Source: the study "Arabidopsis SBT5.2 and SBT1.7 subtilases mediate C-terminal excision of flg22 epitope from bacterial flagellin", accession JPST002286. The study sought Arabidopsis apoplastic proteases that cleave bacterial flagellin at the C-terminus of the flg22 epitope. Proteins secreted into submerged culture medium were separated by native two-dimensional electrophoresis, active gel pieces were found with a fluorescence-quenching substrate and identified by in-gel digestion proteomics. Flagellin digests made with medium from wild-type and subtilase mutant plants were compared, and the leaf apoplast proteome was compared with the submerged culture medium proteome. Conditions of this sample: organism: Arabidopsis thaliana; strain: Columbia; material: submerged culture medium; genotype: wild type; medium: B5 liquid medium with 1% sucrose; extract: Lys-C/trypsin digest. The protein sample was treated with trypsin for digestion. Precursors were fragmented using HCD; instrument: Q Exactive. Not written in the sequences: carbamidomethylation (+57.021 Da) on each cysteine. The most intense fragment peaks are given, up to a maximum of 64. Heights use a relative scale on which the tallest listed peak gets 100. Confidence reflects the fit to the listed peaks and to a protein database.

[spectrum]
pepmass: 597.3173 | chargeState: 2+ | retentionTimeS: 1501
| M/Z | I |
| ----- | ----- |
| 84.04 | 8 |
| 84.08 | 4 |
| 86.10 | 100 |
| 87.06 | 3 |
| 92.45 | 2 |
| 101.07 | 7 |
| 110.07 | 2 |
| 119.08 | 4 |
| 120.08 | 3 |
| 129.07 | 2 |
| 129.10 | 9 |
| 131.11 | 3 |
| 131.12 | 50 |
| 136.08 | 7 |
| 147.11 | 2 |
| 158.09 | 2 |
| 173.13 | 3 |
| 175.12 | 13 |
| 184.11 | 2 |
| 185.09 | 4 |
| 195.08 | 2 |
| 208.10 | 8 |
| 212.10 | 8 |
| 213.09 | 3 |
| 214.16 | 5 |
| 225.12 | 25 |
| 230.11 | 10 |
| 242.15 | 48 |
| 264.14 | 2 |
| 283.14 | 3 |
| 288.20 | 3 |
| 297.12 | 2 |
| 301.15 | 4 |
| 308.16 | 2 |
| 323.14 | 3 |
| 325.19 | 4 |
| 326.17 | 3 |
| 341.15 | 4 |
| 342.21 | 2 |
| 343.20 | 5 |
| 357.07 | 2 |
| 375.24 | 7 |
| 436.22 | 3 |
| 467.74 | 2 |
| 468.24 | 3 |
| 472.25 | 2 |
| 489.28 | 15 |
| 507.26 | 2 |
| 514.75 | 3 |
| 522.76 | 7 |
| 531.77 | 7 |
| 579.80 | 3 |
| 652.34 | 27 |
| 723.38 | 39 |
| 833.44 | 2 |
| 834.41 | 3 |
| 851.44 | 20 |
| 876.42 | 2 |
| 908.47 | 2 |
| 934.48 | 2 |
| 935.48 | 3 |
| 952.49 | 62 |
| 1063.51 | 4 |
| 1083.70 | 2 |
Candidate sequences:
  LQTQAYNSLR: 0.99
Formula: C51H84N16O17
Precursor error: +0.0 ppm
Matched intensity: 76%
Bond coverage: 8 of 9
Order not shown by the fragments: L1-Q2
Fragment assignments:
86.10 → immonium L/I
952.49 → y8
242.15 → b2
723.38 → y6
652.34 → y5
225.12 → b2-NH3
851.44 → y7
489.28 → y4
175.12 → y1
230.11 → int(QT)
84.04 → immonium Q-NH3
212.10 → int(QT-H2O)
531.77 → y9-H2O²⁺
136.08 → immonium Y
101.07 → immonium Q
375.24 → y3
214.16 → a2
343.20 → b3
301.15 → int(TQA)
1063.51 → y9-NH3
325.19 → b3-H2O
288.20 → y2
326.17 → b3-NH3
834.41 → y7-NH3
87.06 → immonium N
935.48 → y8-H2O 13C
283.14 → int(TQA-H2O)
934.48 → y8-H2O
472.25 → y4-NH3
833.44 → y7-H2O
467.74 → y8-H2O²⁺
158.09 → y1-NH3